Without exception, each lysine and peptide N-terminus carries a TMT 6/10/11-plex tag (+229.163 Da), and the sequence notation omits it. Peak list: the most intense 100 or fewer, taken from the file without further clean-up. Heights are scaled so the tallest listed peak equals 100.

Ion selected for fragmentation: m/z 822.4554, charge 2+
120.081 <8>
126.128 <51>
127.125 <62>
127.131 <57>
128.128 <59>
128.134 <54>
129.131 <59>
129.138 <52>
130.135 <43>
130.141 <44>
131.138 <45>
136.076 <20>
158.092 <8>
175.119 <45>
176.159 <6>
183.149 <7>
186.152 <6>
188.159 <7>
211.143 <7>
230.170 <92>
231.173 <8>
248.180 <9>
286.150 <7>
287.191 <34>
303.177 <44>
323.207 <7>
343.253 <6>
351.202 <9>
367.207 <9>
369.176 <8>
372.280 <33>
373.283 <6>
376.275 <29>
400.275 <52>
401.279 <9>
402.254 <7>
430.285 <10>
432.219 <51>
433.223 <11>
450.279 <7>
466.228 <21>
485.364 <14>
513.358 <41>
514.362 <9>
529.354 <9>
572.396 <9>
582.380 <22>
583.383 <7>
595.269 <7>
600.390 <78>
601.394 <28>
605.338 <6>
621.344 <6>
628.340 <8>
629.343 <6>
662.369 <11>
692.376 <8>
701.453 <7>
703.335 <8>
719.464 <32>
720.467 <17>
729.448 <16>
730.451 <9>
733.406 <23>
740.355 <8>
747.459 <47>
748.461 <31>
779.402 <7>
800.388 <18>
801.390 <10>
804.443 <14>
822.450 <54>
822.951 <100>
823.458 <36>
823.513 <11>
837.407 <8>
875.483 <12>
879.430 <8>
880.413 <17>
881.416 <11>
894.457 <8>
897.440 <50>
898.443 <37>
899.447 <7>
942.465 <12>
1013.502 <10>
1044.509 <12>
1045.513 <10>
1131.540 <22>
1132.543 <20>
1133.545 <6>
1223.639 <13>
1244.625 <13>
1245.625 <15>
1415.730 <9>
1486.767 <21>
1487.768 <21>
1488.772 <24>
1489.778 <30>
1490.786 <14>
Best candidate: GLLSFPPGVDEQR, probable, 90%
PTMs: only the fixed ones
Molecular formula: C71[13C]4H119N18[15N]O22
Precursor error: +4.9 ppm
Bonds covered: 10 of 12
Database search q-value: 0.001
Observed mass: 1642.896 Da
Residues whose order the peaks leave open: G8-D10
Assigned peaks:
* 120.081 = immonium F
* 126.128 = tag reporter
* 127.125 = tag reporter
* 127.131 = tag reporter
* 128.128 = tag reporter
* 128.134 = tag reporter
* 129.131 = tag reporter
* 129.138 = tag reporter
* 130.135 = tag reporter
* 130.141 = tag reporter
* 131.138 = tag reporter
* 158.092 = y1-NH3+
* 175.119 = y1+
* 230.170 = whole tag
* 231.173 = whole tag isotope
* 286.150 = y2-NH3+
* 287.191 = b1+
* 303.177 = y2+
* 351.202 = PPGV internal
* 369.176 = PGVD internal
* 372.280 = a2+
* 373.283 = a2+ isotope
* 400.275 = b2+
* 401.279 = b2+ isotope
* 432.219 = y3+
* 433.223 = y3+ isotope
* 466.228 = PPGVD internal
* 485.364 = a3+
* 513.358 = b3+
* 514.362 = b3+ isotope
* 572.396 = a4+
* 582.380 = b4-H2O+
* 583.383 = b4-H2O+ isotope
* 595.269 = PPGVDE internal
* 600.390 = b4+
* 601.394 = b4+ isotope
* 703.335 = y6+
* 719.464 = a5+
* 720.467 = a5+ isotope
* 729.448 = b5-H2O+
* 730.451 = b5-H2O+ isotope
* 747.459 = b5+
* 748.461 = b5+ isotope
* 800.388 = y7+
* 801.390 = y7+ isotope
* 822.450 = parent++
* 822.951 = parent++ isotope
* 823.458 = parent++ 2nd isotope
* 879.430 = y8-H2O+
* 880.413 = y8-NH3+
* 881.416 = y8-NH3+ isotope
* 897.440 = y8+
* 898.443 = y8+ isotope
* 899.447 = y8+ 2nd isotope
* 1044.509 = y9+
* 1045.513 = y9+ isotope
* 1131.540 = y10+
* 1132.543 = y10+ isotope
* 1133.545 = y10+ 2nd isotope
* 1244.625 = y11+
* 1245.625 = y11+ isotope

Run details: Sample source (organism): Drosophila melanogaster. Thoraces (50 per sample) homogenised in 8 M urea, LysC/trypsin digestion, TMT 10-plex labelling, pooled, basic pH reverse-phase fractionation, acidic pH C18 nanoLC-MS/MS on Orbitrap Fusion, data-dependent HCD. The sample: run type: fraction series; strain: w1118; material: thorax (skeletal muscle), male; mixed conditions: age 1 week and 8 weeks; fraction: 2. Protein digestion was performed with trypsin. How were the spectra acquired? On Orbitrap Fusion, using HCD.